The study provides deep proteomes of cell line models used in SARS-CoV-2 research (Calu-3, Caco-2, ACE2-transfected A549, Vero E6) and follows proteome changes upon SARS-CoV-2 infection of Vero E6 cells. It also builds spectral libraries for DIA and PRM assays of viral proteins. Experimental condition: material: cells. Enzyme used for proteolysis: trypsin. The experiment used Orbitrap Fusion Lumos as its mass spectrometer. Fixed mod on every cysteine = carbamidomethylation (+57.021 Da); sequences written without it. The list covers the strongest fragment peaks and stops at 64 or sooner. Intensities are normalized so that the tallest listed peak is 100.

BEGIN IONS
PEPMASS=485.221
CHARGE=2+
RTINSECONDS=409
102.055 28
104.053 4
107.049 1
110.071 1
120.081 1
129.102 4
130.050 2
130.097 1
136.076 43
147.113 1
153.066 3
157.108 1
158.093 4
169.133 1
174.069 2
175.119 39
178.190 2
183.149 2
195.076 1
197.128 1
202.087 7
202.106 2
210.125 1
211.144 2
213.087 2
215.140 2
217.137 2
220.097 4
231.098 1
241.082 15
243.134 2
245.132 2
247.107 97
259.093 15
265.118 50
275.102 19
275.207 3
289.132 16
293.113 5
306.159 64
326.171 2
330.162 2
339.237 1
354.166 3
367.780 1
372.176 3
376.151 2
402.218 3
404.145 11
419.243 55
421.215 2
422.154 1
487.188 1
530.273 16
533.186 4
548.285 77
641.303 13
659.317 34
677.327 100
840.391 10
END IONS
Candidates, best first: {"EYEEIMR": 0.99}
PTMs: none | Elemental formula: C41H64N10O15S | Calculated monoisotopic mass: 968.4273 Da | Explained intensity: 79% | Bonds covered: 6 of 6 | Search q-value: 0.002 | Neutral mass: 968.427 Da
Peak identities:
102.055	a1
104.053	M immonium
136.076	Y immonium
157.108	y1-H2O
158.093	y1-NH3
175.119	y1
215.140	internal EI-CO
217.137	internal IM-CO
231.098	internal EE-CO
241.082	internal EE-H2O
243.134	internal EI
245.132	internal IM
259.093	internal EE
265.118	a2
275.102	b2-H2O
289.132	y2-NH3
293.113	b2
306.159	y2
330.162	y5-H2O^2
354.166	internal EEI-H2O
372.176	internal EEI
402.218	y3-NH3
404.145	b3-H2O
419.243	y3
422.154	b3
530.273	y4-H2O
533.186	b4-H2O
548.285	y4
659.317	y5-H2O
677.327	y5
840.391	y6